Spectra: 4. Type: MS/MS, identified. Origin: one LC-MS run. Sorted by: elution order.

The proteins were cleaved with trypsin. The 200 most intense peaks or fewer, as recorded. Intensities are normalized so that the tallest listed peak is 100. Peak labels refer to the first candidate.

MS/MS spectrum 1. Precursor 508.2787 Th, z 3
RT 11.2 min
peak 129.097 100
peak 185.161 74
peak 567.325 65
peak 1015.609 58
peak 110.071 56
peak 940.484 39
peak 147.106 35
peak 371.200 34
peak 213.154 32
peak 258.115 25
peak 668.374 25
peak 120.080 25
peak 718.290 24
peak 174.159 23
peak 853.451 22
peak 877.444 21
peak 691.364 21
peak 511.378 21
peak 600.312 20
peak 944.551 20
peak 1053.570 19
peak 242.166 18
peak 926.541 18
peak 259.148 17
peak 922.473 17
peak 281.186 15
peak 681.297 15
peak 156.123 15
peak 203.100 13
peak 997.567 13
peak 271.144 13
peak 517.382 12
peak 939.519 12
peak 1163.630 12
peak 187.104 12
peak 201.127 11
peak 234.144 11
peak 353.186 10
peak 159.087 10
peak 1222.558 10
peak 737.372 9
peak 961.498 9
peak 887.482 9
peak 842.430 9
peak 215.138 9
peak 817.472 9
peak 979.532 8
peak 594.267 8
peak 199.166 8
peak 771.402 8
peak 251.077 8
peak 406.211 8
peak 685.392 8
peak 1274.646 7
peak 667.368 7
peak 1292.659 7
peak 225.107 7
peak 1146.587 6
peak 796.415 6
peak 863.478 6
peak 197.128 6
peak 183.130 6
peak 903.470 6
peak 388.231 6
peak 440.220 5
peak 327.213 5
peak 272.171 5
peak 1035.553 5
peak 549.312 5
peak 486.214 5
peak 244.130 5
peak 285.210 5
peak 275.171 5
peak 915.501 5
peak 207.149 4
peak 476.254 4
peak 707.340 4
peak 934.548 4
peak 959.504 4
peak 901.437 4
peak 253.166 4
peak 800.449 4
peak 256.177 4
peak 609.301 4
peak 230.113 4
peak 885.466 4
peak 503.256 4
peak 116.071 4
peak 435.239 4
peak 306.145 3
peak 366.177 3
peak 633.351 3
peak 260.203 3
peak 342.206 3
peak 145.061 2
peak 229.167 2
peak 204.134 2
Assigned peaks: y2 = 234.144; y3 = 371.200; y5 = 567.325; y6 = 668.374; y8 = 853.451; y9 = 940.484; b3 = 342.206; b10 = 1053.570; y5-H2O = 549.312; y9-H2O = 922.473; y11-H2O = 1163.630; y12-H2O = 1292.659; b10-H2O = 1035.553; a2 = 185.161; H immonium = 110.071
Rank 1: VLEQLSGQTPVHSK 0.99
Probably mixed in: LWNSFHHPDNVR/3 at m/z 507.92, with y3 = 388.231; y4 = 503.256; y5 = 600.312; y6 = 737.372

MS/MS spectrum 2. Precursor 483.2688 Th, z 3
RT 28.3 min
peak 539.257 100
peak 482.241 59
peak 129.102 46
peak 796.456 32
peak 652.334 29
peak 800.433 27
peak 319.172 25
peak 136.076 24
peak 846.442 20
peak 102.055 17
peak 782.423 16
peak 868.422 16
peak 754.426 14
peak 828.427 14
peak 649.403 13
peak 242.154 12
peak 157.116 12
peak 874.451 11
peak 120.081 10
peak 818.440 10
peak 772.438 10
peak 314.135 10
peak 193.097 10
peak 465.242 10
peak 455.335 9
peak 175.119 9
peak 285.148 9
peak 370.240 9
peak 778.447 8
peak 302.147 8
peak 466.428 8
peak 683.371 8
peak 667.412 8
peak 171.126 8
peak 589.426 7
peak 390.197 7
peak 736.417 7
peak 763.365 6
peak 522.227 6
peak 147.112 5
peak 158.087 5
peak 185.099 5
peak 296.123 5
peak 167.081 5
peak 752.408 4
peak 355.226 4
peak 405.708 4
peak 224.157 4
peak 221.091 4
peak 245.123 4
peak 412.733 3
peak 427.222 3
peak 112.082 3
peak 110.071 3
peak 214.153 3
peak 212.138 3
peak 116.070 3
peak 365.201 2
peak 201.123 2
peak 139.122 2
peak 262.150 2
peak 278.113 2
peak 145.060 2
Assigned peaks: y1 = 175.119; y2 = 262.150; y3 = 319.172; y5 = 539.257; y6 = 652.334; y8 = 868.422; b3 = 370.240; b6 = 667.412; b7 = 796.456; y2-NH3 = 245.123; y3-NH3 = 302.147; y5-NH3 = 522.227; y7-H2O = 763.365; b6-H2O = 649.403; b7-H2O = 778.447; int(GS) = 145.060; int(GY-CO) = 193.097; int(GY) = 221.091; int(GYG) = 278.113; int(PSE-H2O) = 296.123; int(PSE) = 314.135; E immonium = 102.055; Y immonium = 136.076
Rank 1: KLQIPSELGYGSR 0.99

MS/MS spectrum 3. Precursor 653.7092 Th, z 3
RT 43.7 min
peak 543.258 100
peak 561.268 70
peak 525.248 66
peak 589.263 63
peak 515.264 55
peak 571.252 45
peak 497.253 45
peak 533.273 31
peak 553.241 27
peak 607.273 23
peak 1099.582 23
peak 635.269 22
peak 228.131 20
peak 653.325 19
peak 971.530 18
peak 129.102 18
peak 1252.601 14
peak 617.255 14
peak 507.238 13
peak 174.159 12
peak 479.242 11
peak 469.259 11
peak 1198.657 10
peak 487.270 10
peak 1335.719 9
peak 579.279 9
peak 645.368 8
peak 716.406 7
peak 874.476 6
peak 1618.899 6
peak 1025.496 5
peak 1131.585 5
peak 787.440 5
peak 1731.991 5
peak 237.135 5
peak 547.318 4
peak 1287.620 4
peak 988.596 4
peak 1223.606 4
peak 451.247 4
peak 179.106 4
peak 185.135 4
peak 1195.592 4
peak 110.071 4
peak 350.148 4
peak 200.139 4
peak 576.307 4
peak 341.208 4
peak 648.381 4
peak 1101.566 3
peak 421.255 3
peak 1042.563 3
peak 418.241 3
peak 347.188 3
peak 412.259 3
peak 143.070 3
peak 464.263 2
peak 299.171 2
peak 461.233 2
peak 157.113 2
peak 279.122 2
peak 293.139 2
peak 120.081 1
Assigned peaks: y4 = 418.241; y6 = 645.368; y7 = 716.406; y8 = 787.440; y9 = 874.476; y10 = 971.530; y11 = 1042.563; y12 = 1099.582; y13 = 1198.657; y14 = 1335.719; y17 = 1618.899; y18 = 1731.991; b2 = 228.131; b4 = 412.259; b10 = 988.596; y5-NH3 = 515.264; a2 = 200.139; int(NIA) = 299.171; int(AIVH) = 421.255; H immonium = 110.071
Rank 1: LNIAIVHVGAPSAALNAATR 0.99

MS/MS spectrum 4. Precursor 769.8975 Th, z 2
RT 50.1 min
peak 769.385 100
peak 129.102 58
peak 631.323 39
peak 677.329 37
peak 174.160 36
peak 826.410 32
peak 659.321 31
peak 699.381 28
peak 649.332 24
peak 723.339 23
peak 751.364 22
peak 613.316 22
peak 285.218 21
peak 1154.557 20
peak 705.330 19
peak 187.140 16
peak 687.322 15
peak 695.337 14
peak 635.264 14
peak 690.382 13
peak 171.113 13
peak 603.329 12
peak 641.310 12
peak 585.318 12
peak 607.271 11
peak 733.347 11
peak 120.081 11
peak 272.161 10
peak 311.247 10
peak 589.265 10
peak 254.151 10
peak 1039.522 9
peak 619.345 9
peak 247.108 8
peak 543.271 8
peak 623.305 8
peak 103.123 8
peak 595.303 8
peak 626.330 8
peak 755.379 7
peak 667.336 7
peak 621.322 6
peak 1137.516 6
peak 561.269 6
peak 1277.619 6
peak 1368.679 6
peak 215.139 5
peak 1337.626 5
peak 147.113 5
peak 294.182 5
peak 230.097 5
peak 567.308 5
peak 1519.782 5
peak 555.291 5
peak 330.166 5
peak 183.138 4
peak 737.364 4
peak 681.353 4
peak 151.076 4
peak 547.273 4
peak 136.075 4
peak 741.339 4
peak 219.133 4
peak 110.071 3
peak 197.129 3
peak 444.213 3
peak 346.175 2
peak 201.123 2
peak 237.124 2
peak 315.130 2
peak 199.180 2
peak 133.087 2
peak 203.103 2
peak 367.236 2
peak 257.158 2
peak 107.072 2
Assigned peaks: y1 = 147.113; y2 = 294.182; y4 = 555.291; y5 = 626.330; y6 = 755.379; y7 = 826.410; y9 = 1039.522; y10 = 1154.557; y12 = 1368.679; b2 = 171.113; b3 = 272.161; y1-H2O = 129.102; y6-H2O = 737.364; y10-NH3 = 1137.516; b3-H2O = 254.151; b4-H2O = 367.236; F immonium = 120.081
Rank 1: AVTIDNVAEANFFK 0.99